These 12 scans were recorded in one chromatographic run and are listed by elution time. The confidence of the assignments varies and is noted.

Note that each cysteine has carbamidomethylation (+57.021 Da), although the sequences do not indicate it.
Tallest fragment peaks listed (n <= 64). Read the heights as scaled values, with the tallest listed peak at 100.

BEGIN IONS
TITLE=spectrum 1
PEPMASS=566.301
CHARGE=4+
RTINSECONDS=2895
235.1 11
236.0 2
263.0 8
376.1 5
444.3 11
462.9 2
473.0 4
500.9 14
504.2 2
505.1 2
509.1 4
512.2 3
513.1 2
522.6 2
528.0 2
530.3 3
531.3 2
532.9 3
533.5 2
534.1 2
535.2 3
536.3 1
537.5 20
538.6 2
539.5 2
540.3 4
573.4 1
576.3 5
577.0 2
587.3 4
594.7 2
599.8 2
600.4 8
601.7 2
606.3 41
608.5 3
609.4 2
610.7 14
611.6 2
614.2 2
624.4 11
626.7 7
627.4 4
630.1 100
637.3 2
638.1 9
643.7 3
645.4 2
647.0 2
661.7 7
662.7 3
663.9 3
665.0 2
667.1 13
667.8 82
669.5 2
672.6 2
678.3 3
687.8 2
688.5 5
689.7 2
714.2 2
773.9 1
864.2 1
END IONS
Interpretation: DFLAGNSKKREEERIAKEAA (very likely, 90%)
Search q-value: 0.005
Measured neutral mass: 2261.175 Da
Order taken from the database: D1-F2, G5-E12, E13-A20
Peak assignments:
- y17+++, 630.1
- y18+++, 667.8
- y16+++, 606.3
- a2, 235.1
- y8++, 444.3
- b2, 263.0
- b3, 376.1

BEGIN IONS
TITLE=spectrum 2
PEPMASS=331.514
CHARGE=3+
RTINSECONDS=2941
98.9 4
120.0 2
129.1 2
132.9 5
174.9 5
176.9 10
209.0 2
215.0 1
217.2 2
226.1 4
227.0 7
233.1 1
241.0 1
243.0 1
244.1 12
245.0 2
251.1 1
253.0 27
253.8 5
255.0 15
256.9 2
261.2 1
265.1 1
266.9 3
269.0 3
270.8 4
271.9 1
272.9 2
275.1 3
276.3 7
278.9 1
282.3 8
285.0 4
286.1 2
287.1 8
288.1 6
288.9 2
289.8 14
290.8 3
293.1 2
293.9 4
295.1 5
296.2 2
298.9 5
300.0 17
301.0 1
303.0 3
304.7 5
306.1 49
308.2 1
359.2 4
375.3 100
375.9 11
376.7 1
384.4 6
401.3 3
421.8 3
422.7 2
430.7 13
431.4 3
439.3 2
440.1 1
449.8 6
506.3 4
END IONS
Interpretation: DQSRFARI (near certain, 98%)
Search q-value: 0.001
Measured neutral mass: 991.520 Da
Order taken from the database: D1-Q2, S3-R4, A6-I8
Peak assignments:
- y6++, 375.3
- b2 or b4++, 244.1
- y3, 359.2
- y4, 506.3

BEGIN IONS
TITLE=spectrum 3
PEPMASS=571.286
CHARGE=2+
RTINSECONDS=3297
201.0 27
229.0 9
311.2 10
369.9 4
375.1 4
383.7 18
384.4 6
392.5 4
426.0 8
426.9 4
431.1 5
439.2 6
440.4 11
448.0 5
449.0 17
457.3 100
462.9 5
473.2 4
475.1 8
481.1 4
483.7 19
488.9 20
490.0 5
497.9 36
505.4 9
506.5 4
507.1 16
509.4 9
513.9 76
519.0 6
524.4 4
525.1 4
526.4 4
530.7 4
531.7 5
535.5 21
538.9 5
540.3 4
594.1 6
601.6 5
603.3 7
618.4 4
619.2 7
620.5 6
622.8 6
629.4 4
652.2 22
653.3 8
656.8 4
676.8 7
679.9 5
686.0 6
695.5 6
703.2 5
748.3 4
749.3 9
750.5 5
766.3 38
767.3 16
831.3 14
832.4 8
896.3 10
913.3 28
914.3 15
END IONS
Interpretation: DIFNGRKYE (near certain, 99%)
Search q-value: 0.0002
Measured neutral mass: 1140.557 Da
Order taken from the database: G5-R6
Peak assignments:
- y7++, 457.3
- y8++, 513.9
- y6, 766.3
- b8++, 497.9
- y7, 913.3
- a2, 201.0
- y5, 652.2
- y6++, 383.7
- y6 13C, 767.3
- y7 13C, 914.3
- b7, 831.3
- y2, 311.2
- y7-NH3, 896.3
- y6-NH3, 749.3
- b2, 229.0
- b7 13C, 832.4
- y5 13C, 653.3
- y3, 439.2
- y6-NH3 13C, 750.5
- b6, 703.2
- y6-H2O, 748.3

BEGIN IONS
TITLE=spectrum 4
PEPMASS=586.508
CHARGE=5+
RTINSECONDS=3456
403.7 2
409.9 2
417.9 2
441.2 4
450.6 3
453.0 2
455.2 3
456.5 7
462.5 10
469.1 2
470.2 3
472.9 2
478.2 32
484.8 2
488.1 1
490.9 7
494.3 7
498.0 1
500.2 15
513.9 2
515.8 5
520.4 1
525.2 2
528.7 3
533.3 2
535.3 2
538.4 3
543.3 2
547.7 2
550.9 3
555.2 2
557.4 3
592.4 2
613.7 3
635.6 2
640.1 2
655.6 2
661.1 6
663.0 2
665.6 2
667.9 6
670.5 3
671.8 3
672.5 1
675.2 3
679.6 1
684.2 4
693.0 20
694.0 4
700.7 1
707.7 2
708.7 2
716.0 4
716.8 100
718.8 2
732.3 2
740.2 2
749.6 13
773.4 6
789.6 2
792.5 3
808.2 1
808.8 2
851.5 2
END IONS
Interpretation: GRM[+15.9949]HSKGKGIASSALPYVRSPPAWCKA (near certain, 98%)
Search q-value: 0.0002
Measured neutral mass: 2927.504 Da
Order taken from the database: G1-G9, I10-A14, P16-A27
Peak assignments:
- y12++, 716.8
- b9++, 478.2
- b14++, 693.0
- b15+++, 500.2
- b15++, 749.6
- b14+++, 462.5

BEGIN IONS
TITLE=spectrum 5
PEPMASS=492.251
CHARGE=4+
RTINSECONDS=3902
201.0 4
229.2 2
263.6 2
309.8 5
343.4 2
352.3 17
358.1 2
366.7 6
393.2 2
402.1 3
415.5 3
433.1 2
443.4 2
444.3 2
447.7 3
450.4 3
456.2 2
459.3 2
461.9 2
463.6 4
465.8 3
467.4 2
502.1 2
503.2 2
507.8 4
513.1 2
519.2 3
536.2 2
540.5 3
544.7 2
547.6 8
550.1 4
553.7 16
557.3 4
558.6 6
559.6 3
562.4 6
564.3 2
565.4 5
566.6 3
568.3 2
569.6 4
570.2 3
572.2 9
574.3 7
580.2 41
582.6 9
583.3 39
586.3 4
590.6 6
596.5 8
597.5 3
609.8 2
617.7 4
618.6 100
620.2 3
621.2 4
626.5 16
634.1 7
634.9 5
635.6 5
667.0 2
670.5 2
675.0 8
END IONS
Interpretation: DLKNM[+15.9949]IAAAREAREQYA (very likely, 90%)
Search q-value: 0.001
Measured neutral mass: 1964.975 Da
Order taken from the database: D1-L2, K3-I6, A9-Q15
Peak assignments:
- y11++, 618.6
- y15+++, 580.2
- b16+++, 626.5
- y10++, 582.6
- b15+++, 572.2
- y9++, 547.6
- b2, 229.2

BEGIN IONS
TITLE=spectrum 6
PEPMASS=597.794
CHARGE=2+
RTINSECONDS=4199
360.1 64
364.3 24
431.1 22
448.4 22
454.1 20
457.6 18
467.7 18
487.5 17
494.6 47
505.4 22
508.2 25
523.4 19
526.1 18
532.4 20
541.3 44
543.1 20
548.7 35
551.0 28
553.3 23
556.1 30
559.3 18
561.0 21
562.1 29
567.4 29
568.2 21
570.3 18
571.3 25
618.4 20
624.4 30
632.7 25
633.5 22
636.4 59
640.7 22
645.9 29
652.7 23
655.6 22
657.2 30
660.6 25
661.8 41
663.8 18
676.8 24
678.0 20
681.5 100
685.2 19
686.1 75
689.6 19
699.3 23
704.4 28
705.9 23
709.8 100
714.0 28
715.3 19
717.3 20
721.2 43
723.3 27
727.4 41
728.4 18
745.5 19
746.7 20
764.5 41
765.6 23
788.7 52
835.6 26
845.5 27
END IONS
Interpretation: not identified
Measured neutral mass: 1193.573 Da

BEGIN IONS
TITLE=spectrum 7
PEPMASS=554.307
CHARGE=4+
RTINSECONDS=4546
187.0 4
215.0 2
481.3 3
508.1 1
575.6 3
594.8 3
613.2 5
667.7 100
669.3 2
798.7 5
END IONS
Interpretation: DVYLKPYFVEAYRPIRKG (very likely, 90%)
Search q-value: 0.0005
Measured neutral mass: 2213.199 Da
Order taken from the database: D1-V2, Y3-K5, P6-F8, V9-E10, A11-G18
Peak assignments:
- y16+++, 667.7
- y13++, 798.7
- y10++, 594.8
- y8++, 481.3
- b2, 215.0

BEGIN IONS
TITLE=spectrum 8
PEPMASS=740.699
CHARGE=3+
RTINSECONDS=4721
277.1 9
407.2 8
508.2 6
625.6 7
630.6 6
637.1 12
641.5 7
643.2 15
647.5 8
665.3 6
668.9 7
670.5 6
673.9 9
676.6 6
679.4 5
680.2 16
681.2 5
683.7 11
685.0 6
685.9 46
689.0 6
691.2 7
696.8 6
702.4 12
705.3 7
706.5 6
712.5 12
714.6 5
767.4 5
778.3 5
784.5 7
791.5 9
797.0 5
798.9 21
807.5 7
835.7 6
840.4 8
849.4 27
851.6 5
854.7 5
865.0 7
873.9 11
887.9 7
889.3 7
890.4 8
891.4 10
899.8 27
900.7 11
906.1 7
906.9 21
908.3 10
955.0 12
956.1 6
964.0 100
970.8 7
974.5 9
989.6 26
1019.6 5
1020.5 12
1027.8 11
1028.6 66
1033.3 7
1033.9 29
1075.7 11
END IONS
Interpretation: DKEELYKALGREYTTQEF (toss-up, 45%); or anything else (toss-up, 55%)
Measured neutral mass: 2219.075 Da
Peak assignments:
- b17+++, 685.9
- b15++, 899.8
- b13++, 798.9
- y17+++, 702.4
- b16-NH3++ or b16-H2O++, 955.0
- y2-H2O, 277.1
- b15-H2O++, 890.4
- b6, 778.3

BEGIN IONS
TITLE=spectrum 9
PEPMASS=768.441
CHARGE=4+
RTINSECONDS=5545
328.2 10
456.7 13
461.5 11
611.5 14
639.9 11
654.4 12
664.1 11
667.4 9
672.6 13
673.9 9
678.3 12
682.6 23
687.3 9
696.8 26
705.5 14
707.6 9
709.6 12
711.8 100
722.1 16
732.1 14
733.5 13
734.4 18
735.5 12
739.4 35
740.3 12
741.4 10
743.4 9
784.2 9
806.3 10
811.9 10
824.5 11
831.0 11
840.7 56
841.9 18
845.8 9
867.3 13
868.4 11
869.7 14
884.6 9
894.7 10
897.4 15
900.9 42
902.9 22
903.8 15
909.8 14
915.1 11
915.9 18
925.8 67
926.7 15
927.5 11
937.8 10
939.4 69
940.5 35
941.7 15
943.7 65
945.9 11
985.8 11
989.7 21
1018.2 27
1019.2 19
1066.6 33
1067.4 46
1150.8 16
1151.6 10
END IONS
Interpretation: DKQGRSVPAPGQGILTGAREIATKTPLPIV (near certain, 99%)
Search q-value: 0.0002
Measured neutral mass: 3069.735 Da
Order taken from the database: D1-K2, G4-V7, P8-P10, T16-R19, E20-L27, P28-V30
Peak assignments:
- y21+++ or b21+++, 711.8
- y9 or b9, 939.4
- y18++, 925.8
- y28+++, 943.7
- y16++, 840.7
- y27+++, 900.9
- b21++ or y21++, 1066.6
- y20++, 1018.2
- y19++, 989.7
- y23++, 1150.8
- y17++, 897.4
- b19++, 945.9
- b13++, 639.9
- y3, 328.2
- y15++, 784.2

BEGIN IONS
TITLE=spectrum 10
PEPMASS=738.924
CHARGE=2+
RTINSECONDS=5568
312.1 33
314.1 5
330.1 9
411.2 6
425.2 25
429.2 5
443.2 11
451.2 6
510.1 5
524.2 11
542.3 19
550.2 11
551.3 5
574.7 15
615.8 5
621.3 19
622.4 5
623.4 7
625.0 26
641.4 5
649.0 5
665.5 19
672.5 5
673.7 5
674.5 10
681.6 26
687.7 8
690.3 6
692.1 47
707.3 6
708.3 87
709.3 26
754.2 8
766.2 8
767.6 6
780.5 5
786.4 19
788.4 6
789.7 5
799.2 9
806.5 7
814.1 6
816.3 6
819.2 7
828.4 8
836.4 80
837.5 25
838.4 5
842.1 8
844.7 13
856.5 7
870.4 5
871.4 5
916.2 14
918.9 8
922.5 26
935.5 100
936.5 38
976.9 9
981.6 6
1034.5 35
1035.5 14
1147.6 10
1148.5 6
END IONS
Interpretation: DLTLVVKSAVFRE (near certain, 99%)
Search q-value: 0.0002
Measured neutral mass: 1475.833 Da
Order taken from the database: F11-R12
Peak assignments:
- y8, 935.5
- y6, 708.3
- y7, 836.4
- y8 13C, 936.5
- y9, 1034.5
- b3-H2O, 312.1
- y6 13C, 709.3
- y11++, 625.0
- y12++, 681.6
- b4-H2O, 425.2
- y7 13C, 837.5
- b5, 542.3
- y5, 621.3
- b12++, 665.5
- y9 13C, 1035.5
- b5-H2O, 524.2
- y4, 550.2
- b4, 443.2
- y10, 1147.6
- b3, 330.1
- b8, 856.5
- b6-H2O, 623.4
- y3, 451.2
- y6-H2O, 690.3
- y10 13C, 1148.5
- b6, 641.4
- y5 13C, 622.4
- y4 13C, 551.3

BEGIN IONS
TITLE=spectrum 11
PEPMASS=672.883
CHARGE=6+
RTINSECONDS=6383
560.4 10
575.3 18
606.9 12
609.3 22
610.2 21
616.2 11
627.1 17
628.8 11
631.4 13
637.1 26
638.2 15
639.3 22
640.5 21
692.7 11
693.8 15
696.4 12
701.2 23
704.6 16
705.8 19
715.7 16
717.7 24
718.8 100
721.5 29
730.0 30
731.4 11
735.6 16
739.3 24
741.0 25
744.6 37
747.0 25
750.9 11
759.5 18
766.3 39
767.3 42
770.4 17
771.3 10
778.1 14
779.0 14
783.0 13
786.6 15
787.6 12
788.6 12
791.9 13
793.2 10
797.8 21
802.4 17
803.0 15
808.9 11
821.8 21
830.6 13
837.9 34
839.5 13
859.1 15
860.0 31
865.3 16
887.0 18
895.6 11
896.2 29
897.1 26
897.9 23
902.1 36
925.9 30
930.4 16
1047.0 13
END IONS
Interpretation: DAEKQLAIAAVRRASYLTEKVFNQLIKEKSAAGALTK (very likely, 90%)
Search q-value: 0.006
Measured neutral mass: 4031.254 Da
Order taken from the database: D1-V21, F22-Q24, L25-S30, A32-K37
Peak assignments:
- b24+++, 902.1
- y16++, 860.0
- y7, 631.4
- y6, 560.4

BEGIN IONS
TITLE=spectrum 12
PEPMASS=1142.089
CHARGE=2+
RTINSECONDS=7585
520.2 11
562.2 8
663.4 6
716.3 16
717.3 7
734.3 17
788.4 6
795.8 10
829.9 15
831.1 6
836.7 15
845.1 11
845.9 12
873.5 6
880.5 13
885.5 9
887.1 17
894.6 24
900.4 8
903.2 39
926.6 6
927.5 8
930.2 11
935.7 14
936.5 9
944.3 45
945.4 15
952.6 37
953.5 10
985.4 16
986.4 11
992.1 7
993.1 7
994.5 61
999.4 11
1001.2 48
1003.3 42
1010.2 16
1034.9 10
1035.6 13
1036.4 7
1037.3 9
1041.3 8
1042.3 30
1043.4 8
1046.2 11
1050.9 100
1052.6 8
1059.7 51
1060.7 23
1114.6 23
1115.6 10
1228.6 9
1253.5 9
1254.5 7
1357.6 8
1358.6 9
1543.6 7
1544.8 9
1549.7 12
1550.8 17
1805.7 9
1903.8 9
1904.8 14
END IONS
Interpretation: DVPHLTAPIGINEGENFVTIF (near certain, 99%)
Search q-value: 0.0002
Measured neutral mass: 2282.163 Da
Order taken from the database: D1-V2, P3-L5, G14-E15, N16-F17
Peak assignments:
- b20++, 1059.7
- b10, 1001.2
- b9, 944.3
- b19++, 1003.3
- b17++, 903.2
- b18++, 952.6
- b11, 1114.6
- b7, 734.3
- b7-H2O, 716.3
- b9 13C, 945.4
- y14, 1549.7
- b11 13C, 1115.6
- y19++, 1034.9
- b12, 1228.6
- b18, 1903.8
- b13, 1357.6
- b5, 562.2
- b7-H2O 13C, 717.3
- b15, 1543.6
- b6, 663.4
- b8, 831.1

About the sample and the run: organism=Schizosaccharomyces pombe OY26. Sample conditions: strain: oy26; material: whole cell lysate; extract: in-gel digest with AspN. Digest: Asp-N. Measured on LTQ Orbitrap Elite (CID). Expect fragment mass errors of up to 0.5 m/z.